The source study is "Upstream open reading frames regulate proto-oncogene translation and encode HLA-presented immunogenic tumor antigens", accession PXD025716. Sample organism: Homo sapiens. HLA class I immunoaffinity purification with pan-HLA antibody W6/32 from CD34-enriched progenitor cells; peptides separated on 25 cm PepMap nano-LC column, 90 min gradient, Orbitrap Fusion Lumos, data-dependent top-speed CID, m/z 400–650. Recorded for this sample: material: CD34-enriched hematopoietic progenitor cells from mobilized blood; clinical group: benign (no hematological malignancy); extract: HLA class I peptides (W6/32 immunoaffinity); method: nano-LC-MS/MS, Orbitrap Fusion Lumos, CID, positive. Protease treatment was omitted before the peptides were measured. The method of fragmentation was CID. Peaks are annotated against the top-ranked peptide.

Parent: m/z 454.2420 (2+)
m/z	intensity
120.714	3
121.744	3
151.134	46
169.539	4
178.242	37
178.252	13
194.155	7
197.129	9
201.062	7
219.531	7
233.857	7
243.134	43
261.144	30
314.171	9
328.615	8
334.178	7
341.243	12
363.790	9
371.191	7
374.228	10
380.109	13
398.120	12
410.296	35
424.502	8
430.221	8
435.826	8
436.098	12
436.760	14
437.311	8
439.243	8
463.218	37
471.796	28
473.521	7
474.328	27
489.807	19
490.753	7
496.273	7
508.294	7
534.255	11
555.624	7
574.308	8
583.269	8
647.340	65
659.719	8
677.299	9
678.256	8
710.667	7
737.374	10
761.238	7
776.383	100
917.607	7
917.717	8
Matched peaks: 261.14 = y2 +EL, 374.23 = y3 +L, 574.31 = y5 +EA, 737.37 = y6 +Y, 334.18 = b3 +GIY, 463.22 = b4 +E, 534.26 = b5 +A, 647.34 = b6 +L, 776.38 = b7 +E, 243.13 = y2-H2O, 314.17 = internal-EAL
Sequences that fit: {"GIYEALEL": "99%"}
Mods: none
Precursor error: -0.4 ppm
Intensity explained: 41%
Observed mass: 906.469 Da
Residues whose order the peaks leave open: G1-I2